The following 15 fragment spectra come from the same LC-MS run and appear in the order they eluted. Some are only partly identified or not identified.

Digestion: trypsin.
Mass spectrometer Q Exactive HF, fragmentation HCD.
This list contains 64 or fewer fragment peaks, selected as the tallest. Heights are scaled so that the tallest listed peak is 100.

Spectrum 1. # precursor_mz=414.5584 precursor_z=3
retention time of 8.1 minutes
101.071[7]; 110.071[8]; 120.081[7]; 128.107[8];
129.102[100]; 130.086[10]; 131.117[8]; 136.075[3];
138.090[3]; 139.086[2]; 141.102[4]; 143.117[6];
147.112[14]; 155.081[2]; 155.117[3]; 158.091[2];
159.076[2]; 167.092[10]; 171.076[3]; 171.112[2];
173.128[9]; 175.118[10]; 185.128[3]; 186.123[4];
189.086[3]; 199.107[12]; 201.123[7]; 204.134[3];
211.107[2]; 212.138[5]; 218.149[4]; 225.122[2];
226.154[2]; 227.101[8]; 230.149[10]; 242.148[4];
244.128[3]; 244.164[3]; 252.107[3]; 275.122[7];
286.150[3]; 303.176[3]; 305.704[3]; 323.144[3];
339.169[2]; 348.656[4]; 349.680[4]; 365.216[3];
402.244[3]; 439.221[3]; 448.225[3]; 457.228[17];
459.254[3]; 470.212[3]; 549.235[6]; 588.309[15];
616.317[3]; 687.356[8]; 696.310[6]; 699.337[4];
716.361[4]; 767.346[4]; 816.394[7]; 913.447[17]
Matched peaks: y1 = 147.112 | y2 = 218.149 | y3 = 365.216 | y5 = 616.317 | y6 = 687.356 | y7 = 816.394 | y8 = 913.447 | y8++ = 457.228 | b2 = 201.123 | y1-H2O = 129.102 | y1-NH3 = 130.086 | y8-H2O++ = 448.225 | a2 = 173.128 | AGH(+57.02) internal = 323.144 | AGH(+57.02)F internal = 470.212 | PEAGH(+57.02) internal = 549.235 | PEAGH(+57.02)F internal = 696.310 | H immonium = 110.071 | F immonium = 120.081
Ranking:
* VTKPEAGH(+57.02)FAK	75%

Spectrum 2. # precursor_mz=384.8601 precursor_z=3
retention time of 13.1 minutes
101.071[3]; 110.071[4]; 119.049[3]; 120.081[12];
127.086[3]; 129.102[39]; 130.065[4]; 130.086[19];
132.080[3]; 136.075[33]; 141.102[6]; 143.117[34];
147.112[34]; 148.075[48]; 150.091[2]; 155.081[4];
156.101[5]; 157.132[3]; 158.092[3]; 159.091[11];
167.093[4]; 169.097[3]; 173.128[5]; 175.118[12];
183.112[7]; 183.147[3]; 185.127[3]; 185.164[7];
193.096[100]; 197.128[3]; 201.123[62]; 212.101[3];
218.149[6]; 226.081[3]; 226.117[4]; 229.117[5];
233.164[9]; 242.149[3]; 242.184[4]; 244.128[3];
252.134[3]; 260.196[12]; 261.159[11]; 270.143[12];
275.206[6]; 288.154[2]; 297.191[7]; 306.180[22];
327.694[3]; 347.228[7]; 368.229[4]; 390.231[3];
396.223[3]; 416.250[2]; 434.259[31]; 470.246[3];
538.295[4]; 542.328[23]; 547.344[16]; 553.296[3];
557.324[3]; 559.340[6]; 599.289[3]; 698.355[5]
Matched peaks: y1 = 147.112 | y2 = 275.206 | y3 = 390.231 | y4 = 553.296 | y1-H2O = 129.102 | y1-NH3 = 130.086 | a1 = 143.117 | Q immonium = 101.071 | Y immonium = 136.075 | W immonium = 159.091
Ranking:
* (+57.02)-IQDWYDKK	55%

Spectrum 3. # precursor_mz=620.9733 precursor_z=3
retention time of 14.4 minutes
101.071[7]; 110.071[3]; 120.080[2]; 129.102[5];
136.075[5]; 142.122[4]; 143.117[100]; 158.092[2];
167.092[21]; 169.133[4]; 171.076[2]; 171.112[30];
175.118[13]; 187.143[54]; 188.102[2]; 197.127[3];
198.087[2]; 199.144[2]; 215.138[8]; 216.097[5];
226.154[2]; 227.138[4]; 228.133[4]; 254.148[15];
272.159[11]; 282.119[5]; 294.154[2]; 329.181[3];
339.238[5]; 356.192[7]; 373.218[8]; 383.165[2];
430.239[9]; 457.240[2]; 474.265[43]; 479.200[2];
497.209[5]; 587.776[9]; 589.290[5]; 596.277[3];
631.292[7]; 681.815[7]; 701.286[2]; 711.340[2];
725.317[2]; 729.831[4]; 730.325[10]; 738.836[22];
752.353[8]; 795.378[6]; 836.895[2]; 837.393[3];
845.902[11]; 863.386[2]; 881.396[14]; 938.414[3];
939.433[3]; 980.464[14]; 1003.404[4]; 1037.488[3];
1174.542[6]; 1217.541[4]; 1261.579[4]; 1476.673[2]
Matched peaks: y1 = 175.118 | y3 = 373.218 | y4 = 474.265 | y5 = 589.290 | y6 = 752.353 | y7 = 881.396 | y8 = 980.464 | y9 = 1174.542 | y9++ = 587.776 | y10 = 1261.579 | y10++ = 631.292 | y11++ = 681.815 | y12 = 1476.673 | y12++ = 738.836 | y13++ = 795.378 | y14++ = 845.902 | b2 = 171.112 | b3 = 272.159 | y1-NH3 = 158.092 | y3-NH3 = 356.192 | y4-NH3 = 457.240 | y7-H2O = 863.386 | y12-H2O++ = 729.831 | y12-NH3++ = 730.325 | y14-H2O++ = 836.895 | y14-NH3++ = 837.393 | b3-H2O = 254.148 | a2 = 143.117 | IT-CO internal = 187.143 | NT-CO internal = 188.102 | IT-H2O internal = 197.127 | NT-H2O internal = 198.087 | IT internal = 215.138 | NT internal = 216.097 | IN internal = 228.133 | SH(+57.02) internal = 282.119 | H(+57.02)V internal = 294.154 | TIN internal = 329.181 | TSH(+57.02) internal = 383.165 | NTSH(+57.02) internal = 497.209 | H immonium = 110.071 | Y immonium = 136.075
Ranking:
* GITINTSH(+57.02)VEYDTPTR	75%

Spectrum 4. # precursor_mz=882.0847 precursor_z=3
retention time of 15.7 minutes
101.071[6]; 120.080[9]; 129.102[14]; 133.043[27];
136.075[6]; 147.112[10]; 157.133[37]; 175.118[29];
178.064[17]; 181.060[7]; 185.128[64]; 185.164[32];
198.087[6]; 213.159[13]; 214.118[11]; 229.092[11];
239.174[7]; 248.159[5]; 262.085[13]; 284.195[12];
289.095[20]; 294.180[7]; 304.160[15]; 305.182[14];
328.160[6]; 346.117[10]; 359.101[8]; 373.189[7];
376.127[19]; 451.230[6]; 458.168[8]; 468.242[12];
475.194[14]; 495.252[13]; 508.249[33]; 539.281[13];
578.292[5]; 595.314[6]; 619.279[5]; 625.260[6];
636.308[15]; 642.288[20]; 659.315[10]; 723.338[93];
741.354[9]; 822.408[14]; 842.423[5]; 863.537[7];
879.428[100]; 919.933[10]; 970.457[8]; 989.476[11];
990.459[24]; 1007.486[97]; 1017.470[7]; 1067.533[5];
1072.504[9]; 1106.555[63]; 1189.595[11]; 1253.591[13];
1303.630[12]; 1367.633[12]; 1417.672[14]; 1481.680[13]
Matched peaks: y1 = 147.112 | y2 = 248.159 | y3 = 305.182 | y4 = 468.242 | y5 = 539.281 | y10 = 1067.533 | y17++ = 919.933 | y18++ = 970.457 | y20++ = 1072.504 | b2 = 213.159 | b3 = 373.189 | y1-H2O = 129.102 | a2 = 185.164 | Q immonium = 101.071 | F immonium = 120.080 | C(cam) immonium = 133.043 | Y immonium = 136.075
Ranking:
* VIC(+57.02)QGFTGSQGTFH(+57.02)SEQAIAYGTK	35%

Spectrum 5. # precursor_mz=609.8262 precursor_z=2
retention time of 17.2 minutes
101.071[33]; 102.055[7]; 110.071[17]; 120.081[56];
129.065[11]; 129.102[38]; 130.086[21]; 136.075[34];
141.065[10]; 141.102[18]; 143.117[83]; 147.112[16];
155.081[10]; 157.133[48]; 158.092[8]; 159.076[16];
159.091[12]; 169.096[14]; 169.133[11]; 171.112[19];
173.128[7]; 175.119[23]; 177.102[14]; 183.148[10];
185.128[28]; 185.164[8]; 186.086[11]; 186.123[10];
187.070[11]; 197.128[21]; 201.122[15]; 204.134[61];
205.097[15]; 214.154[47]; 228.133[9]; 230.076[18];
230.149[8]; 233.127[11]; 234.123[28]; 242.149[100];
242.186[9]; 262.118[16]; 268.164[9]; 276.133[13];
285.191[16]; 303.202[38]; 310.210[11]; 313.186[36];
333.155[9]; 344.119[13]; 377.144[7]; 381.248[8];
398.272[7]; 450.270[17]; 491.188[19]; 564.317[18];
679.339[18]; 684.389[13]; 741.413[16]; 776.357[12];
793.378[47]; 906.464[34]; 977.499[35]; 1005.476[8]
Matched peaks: nothing assigned
Ranking: no confident match

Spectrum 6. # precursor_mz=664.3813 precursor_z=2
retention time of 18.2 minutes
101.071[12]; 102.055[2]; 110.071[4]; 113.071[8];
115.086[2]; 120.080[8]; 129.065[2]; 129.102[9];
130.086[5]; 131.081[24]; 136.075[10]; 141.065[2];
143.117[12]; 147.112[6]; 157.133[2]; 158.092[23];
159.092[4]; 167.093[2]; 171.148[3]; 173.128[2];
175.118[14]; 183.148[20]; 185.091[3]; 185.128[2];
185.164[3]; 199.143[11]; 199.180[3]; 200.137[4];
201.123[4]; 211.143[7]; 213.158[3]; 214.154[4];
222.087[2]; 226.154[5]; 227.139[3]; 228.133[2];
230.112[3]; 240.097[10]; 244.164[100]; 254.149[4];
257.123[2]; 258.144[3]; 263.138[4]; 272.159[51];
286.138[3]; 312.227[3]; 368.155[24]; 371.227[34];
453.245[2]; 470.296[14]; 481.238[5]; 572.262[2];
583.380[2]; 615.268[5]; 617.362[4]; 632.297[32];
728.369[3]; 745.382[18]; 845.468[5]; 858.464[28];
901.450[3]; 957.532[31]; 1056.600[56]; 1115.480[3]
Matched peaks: y1 = 175.118 | y6 = 632.297 | y7 = 745.382 | y8 = 858.464 | y9 = 957.532 | y10 = 1056.600 | b2 = 272.159 | b3 = 371.227 | b4 = 470.296 | b5 = 583.380 | y1-NH3 = 158.092 | y6-NH3 = 615.268 | b2-H2O = 254.149 | a1 = 131.081 | a2 = 244.164 | VV-CO internal = 171.148 | LP-CO internal = 183.148 | PS internal = 185.091 | IV-CO internal = 185.164 | VV internal = 199.143 | LP internal = 211.143 | IV internal = 213.158 | IVV internal = 312.227 | E immonium = 102.055
Ranking:
* (+57.02)-TIVVILPSSGER	70%

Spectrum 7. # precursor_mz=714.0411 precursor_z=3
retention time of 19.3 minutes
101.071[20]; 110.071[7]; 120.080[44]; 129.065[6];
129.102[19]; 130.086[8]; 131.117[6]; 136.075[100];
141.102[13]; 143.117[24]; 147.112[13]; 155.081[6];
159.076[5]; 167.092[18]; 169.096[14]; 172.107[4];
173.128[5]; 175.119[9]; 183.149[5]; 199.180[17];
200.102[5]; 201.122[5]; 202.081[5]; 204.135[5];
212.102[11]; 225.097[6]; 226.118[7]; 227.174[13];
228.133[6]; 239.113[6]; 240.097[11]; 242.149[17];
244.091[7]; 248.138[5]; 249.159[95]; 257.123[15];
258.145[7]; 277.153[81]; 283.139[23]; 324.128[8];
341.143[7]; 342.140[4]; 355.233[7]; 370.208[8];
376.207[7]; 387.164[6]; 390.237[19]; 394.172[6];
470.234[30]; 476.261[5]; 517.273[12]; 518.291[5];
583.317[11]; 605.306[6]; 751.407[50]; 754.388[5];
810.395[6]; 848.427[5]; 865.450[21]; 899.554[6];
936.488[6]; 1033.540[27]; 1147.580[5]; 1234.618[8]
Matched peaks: y1 = 147.112 | y3 = 470.234 | y4 = 583.317 | y6 = 751.407 | y6++ = 376.207 | y7 = 865.450 | y8 = 936.488 | y9 = 1033.540 | y9++ = 517.273 | y10 = 1147.580 | y11 = 1234.618 | b2 = 277.153 | b3 = 390.237 | y1-H2O = 129.102 | y1-NH3 = 130.086 | y2-H2O = 258.145 | y7-NH3 = 848.427 | y14-H2O++ = 810.395 | a2 = 249.159 | PA-CO internal = 141.102 | PA internal = 169.096 | LI-CO internal = 199.180 | SN internal = 202.081 | NP internal = 212.102 | LI internal = 227.174 | LQ internal = 242.149 | QQ internal = 257.123 | NPA internal = 283.139 | H(+57.02)E internal = 324.128 | ILQ internal = 355.233 | LQQ internal = 370.208 | PAIH(+57.02) internal = 476.261 | PAIH(+57.02)E internal = 605.306 | Q immonium = 101.071 | H immonium = 110.071 | F immonium = 120.080 | Y immonium = 136.075
Ranking:
* YLILQQFSNPANPAIH(+57.02)EK	75%

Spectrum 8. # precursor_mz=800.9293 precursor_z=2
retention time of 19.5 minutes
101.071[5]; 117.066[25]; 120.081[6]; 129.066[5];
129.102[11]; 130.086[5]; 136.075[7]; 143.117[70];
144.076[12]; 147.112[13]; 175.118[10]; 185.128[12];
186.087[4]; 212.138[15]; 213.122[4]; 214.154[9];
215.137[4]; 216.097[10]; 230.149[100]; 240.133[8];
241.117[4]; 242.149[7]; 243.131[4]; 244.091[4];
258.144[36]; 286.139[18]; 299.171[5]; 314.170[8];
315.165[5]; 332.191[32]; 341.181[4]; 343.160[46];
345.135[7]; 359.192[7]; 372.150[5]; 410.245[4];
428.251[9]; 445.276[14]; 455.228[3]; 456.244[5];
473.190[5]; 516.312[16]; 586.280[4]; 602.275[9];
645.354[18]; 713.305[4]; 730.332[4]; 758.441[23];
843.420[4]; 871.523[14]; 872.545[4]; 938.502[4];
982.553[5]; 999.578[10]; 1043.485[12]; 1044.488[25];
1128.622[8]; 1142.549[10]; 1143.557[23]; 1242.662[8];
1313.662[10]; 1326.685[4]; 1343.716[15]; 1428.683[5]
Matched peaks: y1 = 147.112 | y3 = 332.191 | y4 = 445.276 | y5 = 516.312 | y6 = 645.354 | y7 = 758.441 | y8 = 871.523 | y9 = 999.578 | y10 = 1128.622 | y11 = 1242.662 | y12 = 1343.716 | b2 = 258.144 | b3 = 359.192 | b5 = 602.275 | b6 = 730.332 | b7 = 843.420 | b12 = 1326.685 | y1-H2O = 129.102 | y1-NH3 = 130.086 | y3-NH3 = 315.165 | y4-NH3 = 428.251 | y9-NH3 = 982.553 | b2-H2O = 240.133 | b3-H2O = 341.181 | b6-NH3 = 713.305 | a1 = 117.066 | a2 = 230.149 | AI internal = 185.128 | GQ internal = 186.087 | QI-CO internal = 214.154 | LT internal = 215.137 | TN internal = 216.097 | QI internal = 242.149 | IE internal = 243.131 | NE internal = 244.091 | IGQ internal = 299.171 | IEA internal = 314.170 | NEQ internal = 372.150 | Q immonium = 101.071
Ranking:
* (+57.02)-SLTNEQIIEAIGQK	55%

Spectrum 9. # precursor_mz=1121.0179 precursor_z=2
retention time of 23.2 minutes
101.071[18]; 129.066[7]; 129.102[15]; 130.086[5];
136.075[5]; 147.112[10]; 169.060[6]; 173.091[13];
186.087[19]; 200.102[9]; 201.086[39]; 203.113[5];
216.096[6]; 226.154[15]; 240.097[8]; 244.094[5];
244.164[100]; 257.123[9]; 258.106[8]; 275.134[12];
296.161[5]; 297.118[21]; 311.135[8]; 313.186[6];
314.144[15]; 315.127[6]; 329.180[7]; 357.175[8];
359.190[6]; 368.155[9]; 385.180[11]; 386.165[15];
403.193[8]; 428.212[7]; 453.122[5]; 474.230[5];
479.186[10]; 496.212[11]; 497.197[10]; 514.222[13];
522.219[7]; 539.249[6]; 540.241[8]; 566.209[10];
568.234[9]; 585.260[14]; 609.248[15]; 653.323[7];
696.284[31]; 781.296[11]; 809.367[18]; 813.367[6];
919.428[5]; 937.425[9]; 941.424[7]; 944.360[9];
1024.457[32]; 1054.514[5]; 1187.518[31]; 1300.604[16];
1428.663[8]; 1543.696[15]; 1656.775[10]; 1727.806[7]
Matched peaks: y1 = 147.112 | y2 = 244.164 | y3 = 359.190 | y4 = 522.219 | y5 = 609.248 | y6 = 696.284 | y7 = 809.367 | y8 = 937.425 | y9 = 1024.457 | y10 = 1187.518 | y11 = 1300.604 | y12 = 1428.663 | y13 = 1543.696 | y14 = 1656.775 | y15 = 1727.806 | b2 = 201.086 | b3 = 258.106 | b4 = 386.165 | b5 = 514.222 | b6 = 585.260 | b8 = 813.367 | b9 = 941.424 | b10 = 1054.514 | y1-H2O = 129.102 | y1-NH3 = 130.086 | y2-H2O = 226.154 | b3-H2O = 240.097 | b4-H2O = 368.155 | b5-H2O = 496.212 | b5-NH3 = 497.197 | b6-NH3 = 568.234 | a2 = 173.091 | GQ internal = 186.087 | QA internal = 200.102 | SQ internal = 216.096 | DQ internal = 244.094 | QQ internal = 257.123 | EGQ-H2O internal = 297.118 | QAL internal = 313.186 | GQQ internal = 314.144 | EGQ internal = 315.127 | SQL internal = 329.180 | LDQ internal = 357.175 | GQQA internal = 385.180 | QALD internal = 428.212 | Q immonium = 101.071 | Y immonium = 136.075
Ranking:
* AEGQQALDQLYSQLSSM(+31.99)DPK	90%
Mods: dioxidation on M17
Chemical formula: C93H149N25O37S
Theoretical neutral mass: 2240.0267 Da

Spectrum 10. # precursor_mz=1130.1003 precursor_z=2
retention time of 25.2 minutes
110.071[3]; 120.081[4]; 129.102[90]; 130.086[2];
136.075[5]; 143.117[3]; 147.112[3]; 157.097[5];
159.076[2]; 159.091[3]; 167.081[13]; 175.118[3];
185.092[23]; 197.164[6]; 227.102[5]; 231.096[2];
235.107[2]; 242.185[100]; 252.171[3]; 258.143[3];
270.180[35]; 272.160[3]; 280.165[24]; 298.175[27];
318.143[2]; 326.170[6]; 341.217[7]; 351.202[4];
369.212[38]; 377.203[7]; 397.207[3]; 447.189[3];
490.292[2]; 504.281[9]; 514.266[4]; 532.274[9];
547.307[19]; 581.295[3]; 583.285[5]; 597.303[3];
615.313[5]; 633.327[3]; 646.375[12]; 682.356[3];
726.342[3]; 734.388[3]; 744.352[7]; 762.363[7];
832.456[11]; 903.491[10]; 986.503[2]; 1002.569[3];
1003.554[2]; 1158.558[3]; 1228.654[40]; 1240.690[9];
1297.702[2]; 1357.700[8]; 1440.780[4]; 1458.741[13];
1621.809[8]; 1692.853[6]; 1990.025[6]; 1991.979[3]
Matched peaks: y1 = 147.112 | y3 = 377.203 | y4 = 490.292 | y5 = 547.307 | y6 = 646.375 | y7 = 832.456 | y8 = 903.491 | y9 = 1002.569 | y11 = 1228.654 | y12 = 1357.700 | y13 = 1458.741 | y14 = 1621.809 | y15 = 1692.853 | y18 = 1990.025 | b1 = 157.097 | b2 = 270.180 | y1-NH3 = 130.086 | y2-H2O = 258.143 | y18-H2O++ = 986.503 | b2-H2O = 252.171 | a1 = 129.102 | a2 = 242.185 | PS-H2O internal = 167.081 | PS internal = 185.092 | EP internal = 227.102 | TE internal = 231.096 | AY internal = 235.107 | SIA internal = 272.160 | IPS-H2O internal = 280.165 | IPS internal = 298.175 | PEV internal = 326.170 | PSIA internal = 369.212 | PEVA internal = 397.207 | PSIAY internal = 532.274 | PEVAW internal = 583.285 | PSIAYT internal = 633.327 | PEVAWV internal = 682.356 | Y immonium = 136.075 | W immonium = 159.091
Ranking:
* (+57.02)-VIPSIAYTEPEVAWVGLTEK	90%
Mods: carbamidomethylation on the N-terminus
Chemical formula: C105H163N23O32
Theoretical neutral mass: 2258.1835 Da
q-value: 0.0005

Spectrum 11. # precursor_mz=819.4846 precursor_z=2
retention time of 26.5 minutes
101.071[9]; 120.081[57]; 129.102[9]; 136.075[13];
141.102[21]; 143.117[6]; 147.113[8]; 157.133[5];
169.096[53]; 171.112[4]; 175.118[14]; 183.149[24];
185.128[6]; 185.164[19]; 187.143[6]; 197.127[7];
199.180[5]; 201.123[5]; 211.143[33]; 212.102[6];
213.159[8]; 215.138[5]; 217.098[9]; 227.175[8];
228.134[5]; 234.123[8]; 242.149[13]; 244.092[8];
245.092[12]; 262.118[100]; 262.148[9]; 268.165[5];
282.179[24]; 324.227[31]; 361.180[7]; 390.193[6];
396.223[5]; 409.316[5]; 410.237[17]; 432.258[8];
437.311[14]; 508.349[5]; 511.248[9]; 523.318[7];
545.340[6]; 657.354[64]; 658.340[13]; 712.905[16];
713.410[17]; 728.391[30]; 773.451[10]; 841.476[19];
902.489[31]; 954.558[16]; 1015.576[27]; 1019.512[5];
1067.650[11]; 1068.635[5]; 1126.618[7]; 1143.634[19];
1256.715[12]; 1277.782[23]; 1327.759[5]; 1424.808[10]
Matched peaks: y1 = 175.118 | y2 = 262.148 | y4 = 432.258 | y5 = 545.340 | y7 = 773.451 | y8 = 902.489 | y9 = 1015.576 | y10 = 1143.634 | y11 = 1256.715 | y12 = 1327.759 | y13 = 1424.808 | y13++ = 712.905 | b2 = 213.159 | y10-NH3 = 1126.618 | a2 = 185.164 | VPA internal = 268.165 | PAL internal = 282.179 | PALQ internal = 410.237 | PALQI internal = 523.318 | Q immonium = 101.071 | y13++ 13C = 713.410
Ranking:
* LVPALQIEDILAVSR selected as M+1	99%
Mods: none
Chemical formula: C74H129N19O22
Theoretical neutral mass: 1635.9560 Da
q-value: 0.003

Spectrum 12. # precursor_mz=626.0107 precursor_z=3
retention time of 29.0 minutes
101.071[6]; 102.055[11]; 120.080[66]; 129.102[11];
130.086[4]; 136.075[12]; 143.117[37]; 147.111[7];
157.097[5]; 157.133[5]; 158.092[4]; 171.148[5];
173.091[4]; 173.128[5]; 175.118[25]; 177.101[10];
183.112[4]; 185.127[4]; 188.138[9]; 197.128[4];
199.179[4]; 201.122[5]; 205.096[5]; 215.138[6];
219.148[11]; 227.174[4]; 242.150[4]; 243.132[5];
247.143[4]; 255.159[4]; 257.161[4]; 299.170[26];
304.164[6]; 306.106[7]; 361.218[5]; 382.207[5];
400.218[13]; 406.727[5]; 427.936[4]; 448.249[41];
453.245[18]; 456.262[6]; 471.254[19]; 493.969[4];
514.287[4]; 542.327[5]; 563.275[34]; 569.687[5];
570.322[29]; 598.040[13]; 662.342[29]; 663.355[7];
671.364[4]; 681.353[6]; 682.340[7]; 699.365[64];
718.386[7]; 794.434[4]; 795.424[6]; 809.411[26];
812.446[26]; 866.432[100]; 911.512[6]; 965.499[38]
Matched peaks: y1 = 175.118 | y3 = 361.218 | y4 = 448.249 | y5 = 563.275 | y6 = 662.342 | y7 = 809.411 | y8 = 866.432 | y9 = 965.499 | b2 = 299.170 | b3 = 400.218 | b4 = 471.254 | b5 = 570.322 | b6 = 699.365 | b7 = 812.446 | b8 = 911.512 | y1-NH3 = 158.092 | y2-NH3 = 257.161 | b3-H2O = 382.207 | b4-H2O = 453.245 | b6-H2O = 681.353 | b6-NH3 = 682.340 | b7-H2O = 794.434 | b7-NH3 = 795.424 | a1 = 143.117 | a5 = 542.327 | a6 = 671.364 | VG-CO internal = 129.102 | VG internal = 157.097 | TA internal = 173.091 | GF-CO internal = 177.101 | GF internal = 205.096 | EL-CO internal = 215.138 | FV-CO internal = 219.148 | EL internal = 243.132 | FV internal = 247.143 | VGF internal = 304.164 | Q immonium = 101.071 | E immonium = 102.055 | F immonium = 120.080
Ranking:
* (+57.02)-LQTAVELVVGFVDSSVR	65%

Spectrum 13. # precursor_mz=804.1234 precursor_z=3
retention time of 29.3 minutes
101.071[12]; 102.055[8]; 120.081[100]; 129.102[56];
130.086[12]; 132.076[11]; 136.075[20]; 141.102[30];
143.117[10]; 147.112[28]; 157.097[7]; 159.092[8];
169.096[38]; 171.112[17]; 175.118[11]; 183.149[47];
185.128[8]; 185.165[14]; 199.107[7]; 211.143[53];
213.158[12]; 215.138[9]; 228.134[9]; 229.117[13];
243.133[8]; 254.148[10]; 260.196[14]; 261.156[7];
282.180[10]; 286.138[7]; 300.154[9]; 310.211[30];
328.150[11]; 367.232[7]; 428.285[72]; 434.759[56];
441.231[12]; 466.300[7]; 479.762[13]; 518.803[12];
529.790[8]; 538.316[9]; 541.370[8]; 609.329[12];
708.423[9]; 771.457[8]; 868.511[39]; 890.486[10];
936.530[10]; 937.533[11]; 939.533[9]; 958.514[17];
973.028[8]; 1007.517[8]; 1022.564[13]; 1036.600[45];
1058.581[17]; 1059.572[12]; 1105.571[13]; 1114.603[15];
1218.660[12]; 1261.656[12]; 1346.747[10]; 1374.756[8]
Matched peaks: y1 = 147.112 | y2 = 260.196 | y4 = 428.285 | y5 = 541.370 | y7 = 771.457 | y8 = 868.511 | y8++ = 434.759 | y10 = 1036.600 | y10++ = 518.803 | y18++ = 973.028 | y19++ = 1022.564 | b2 = 157.097 | b3 = 254.148 | b4 = 367.232 | b5 = 466.300 | b11 = 1114.603 | b13 = 1374.756 | y1-NH3 = 130.086 | a2 = 129.102 | PA-CO internal = 141.102 | AV-CO internal = 143.117 | PA internal = 169.096 | AV internal = 171.112 | PL-CO internal = 183.149 | AI internal = 185.128 | LV-CO internal = 185.165 | PT internal = 199.107 | PL internal = 211.143 | LV internal = 213.158 | EI-CO internal = 215.138 | LD internal = 229.117 | EI internal = 243.133 | FL internal = 261.156 | LPA internal = 282.180 | DAV internal = 286.138 | LDA internal = 300.154 | VPL internal = 310.211 | PTE internal = 328.150 | PTEI internal = 441.231 | E immonium = 102.055 | F immonium = 120.081
Ranking:
* GVPLVLDAVIDFLPAPTEIPAIK + a sodium ion in place of a proton (+21.982 Da) (site open)	90%

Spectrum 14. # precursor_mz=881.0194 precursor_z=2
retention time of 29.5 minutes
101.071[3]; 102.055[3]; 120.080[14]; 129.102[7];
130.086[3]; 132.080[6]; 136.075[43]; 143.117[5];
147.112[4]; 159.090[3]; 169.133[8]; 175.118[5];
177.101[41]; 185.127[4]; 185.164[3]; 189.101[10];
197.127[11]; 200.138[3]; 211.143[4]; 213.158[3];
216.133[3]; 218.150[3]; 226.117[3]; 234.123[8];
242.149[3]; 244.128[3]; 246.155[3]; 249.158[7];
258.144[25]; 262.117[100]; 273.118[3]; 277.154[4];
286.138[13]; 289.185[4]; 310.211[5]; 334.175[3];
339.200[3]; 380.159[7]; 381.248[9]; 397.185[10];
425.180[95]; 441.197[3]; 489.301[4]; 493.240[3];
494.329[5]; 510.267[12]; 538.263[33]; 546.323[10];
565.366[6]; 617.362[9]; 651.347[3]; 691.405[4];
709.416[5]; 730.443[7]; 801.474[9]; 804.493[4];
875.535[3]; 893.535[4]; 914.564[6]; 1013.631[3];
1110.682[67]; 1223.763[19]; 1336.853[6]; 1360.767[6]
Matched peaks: y1 = 147.112 | y2 = 218.150 | y3 = 289.185 | y5 = 489.301 | y6 = 546.323 | y7 = 617.362 | y8 = 730.443 | y9 = 801.474 | y10 = 914.564 | y11 = 1013.631 | y12 = 1110.682 | y13 = 1223.763 | y14 = 1336.853 | b2 = 262.117 | b3 = 425.180 | b4 = 538.263 | b5 = 651.347 | y1-H2O = 129.102 | y1-NH3 = 130.086 | y2-H2O = 200.138 | a1 = 177.101 | a2 = 234.123 | a3 = 397.185 | a4 = 510.267 | PV-CO internal = 169.133 | LA internal = 185.127 | VL-CO internal = 185.164 | PV internal = 197.127 | LP internal = 211.143 | VL internal = 213.158 | LAG internal = 242.149 | YI-CO internal = 249.158 | GSL internal = 258.144 | YI internal = 277.154 | LPV internal = 310.211 | GYI internal = 334.175 | PVLA internal = 381.248 | PVLAL internal = 494.329 | PVLALA internal = 565.366 | F immonium = 120.080 | Y immonium = 136.075
Ranking:
* (+57.02)-FGYILPVLALAGSLAAK	75%

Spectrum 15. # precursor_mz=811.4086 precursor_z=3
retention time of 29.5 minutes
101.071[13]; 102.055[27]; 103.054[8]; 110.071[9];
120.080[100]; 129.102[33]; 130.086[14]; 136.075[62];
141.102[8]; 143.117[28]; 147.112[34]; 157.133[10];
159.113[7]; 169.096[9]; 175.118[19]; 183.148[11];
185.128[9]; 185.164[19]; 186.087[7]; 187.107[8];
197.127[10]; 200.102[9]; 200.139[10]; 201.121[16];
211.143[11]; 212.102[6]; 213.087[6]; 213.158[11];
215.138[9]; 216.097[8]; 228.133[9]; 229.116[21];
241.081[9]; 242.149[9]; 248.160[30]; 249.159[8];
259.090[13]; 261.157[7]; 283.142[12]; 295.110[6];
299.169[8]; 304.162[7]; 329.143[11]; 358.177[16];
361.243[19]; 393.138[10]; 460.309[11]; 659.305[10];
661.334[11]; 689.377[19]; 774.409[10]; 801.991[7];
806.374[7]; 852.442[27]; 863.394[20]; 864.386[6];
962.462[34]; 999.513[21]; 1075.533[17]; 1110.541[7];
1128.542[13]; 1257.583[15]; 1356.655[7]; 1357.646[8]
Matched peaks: y1 = 147.112 | y2 = 248.160 | y3 = 361.243 | y4 = 460.309 | y6 = 689.377 | y7 = 852.442 | y8 = 999.513 | y9 = 1128.542 | y10 = 1257.583 | y11 = 1356.655 | b2 = 187.107 | b6 = 659.305 | b7 = 806.374 | b8 = 863.394 | b9 = 962.462 | b10 = 1075.533 | y1-H2O = 129.102 | y1-NH3 = 130.086 | y9-H2O = 1110.541 | b2-H2O = 169.096 | a2 = 159.113 | PI-CO internal = 183.148 | VI-CO internal = 185.164 | LT-H2O internal = 197.127 | VE-CO internal = 201.121 | PI internal = 211.143 | DP internal = 213.087 | VI internal = 213.158 | LT internal = 215.138 | VE internal = 229.116 | EE-H2O internal = 241.081 | EE internal = 259.090 | M(+15.99)F internal = 295.110 | FGV internal = 304.162 | NDV internal = 329.143 | PIM(+15.99) internal = 358.177 | YND internal = 393.138 | PIM(+15.99)FGV internal = 661.334 | E immonium = 102.055 | F immonium = 120.080 | Y immonium = 136.075
Ranking:
* VSDPIM(+15.99)FGVIVEEFYNDVLTK selected as M+1	98%
Mods: oxidation on M6
Chemical formula: C112H171N23O35S
Theoretical neutral mass: 2430.2029 Da
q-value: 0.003